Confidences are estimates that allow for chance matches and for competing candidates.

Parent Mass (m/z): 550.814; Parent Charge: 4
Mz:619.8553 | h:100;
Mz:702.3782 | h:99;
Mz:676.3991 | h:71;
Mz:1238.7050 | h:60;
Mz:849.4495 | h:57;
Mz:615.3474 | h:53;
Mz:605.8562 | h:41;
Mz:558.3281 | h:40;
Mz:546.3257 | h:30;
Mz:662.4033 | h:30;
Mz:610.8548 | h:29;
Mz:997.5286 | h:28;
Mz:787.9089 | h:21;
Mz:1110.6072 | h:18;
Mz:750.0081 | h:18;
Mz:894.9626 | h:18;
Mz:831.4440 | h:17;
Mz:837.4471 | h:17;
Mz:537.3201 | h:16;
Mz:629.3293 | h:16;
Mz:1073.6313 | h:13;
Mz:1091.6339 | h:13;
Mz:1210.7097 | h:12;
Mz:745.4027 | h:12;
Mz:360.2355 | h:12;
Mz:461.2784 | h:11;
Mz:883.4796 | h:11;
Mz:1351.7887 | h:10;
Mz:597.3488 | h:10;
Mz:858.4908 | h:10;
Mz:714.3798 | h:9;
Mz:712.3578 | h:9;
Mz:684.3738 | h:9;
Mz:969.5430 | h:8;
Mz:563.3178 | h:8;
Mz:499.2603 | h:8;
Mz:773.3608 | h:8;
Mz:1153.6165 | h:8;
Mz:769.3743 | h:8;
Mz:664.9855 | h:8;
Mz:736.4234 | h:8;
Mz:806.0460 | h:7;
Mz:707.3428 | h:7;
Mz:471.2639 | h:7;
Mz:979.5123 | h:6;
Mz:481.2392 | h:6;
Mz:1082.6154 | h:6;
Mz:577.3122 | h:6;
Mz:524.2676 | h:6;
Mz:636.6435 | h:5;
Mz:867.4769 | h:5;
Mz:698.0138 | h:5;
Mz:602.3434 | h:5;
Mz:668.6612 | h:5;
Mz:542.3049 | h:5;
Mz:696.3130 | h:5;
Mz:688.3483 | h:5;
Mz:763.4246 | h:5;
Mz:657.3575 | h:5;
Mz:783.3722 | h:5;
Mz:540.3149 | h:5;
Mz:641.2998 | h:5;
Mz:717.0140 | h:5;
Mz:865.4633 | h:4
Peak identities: 461.28 (y5); 558.33 (y6); 615.35 (y7); 702.38 (y8); 849.45 (y9); 1091.63 (b10); 546.33 (b10++); 1238.71 (b11); 619.86 (b11++); 1351.79 (b12); 676.40 (b12++); 540.31 (y6-H2O); 684.37 (y8-H2O); 831.44 (y9-H2O); 1073.63 (b10-H2O); 537.32 (b10-H2O++); 610.85 (b11-H2O++); 1210.71 (a11)
Best candidate: LKNPNRPIASFIFSGPTGVGK
Match confidence: high, 90%
Next best: none found
Mods: none | Theoretical neutral mass: 2199.2164 Da | Bonds covered: 7 of 20 | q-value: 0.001 | Peptide ends: one end was not made by the enzyme

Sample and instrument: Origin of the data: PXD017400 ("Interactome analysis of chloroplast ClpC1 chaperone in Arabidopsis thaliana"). Source species: Arabidopsis thaliana. The sample: material: rosette leaf, StrepTactin affinity eluate. Cleavage enzyme: trypsin. Instrument: Q Exactive.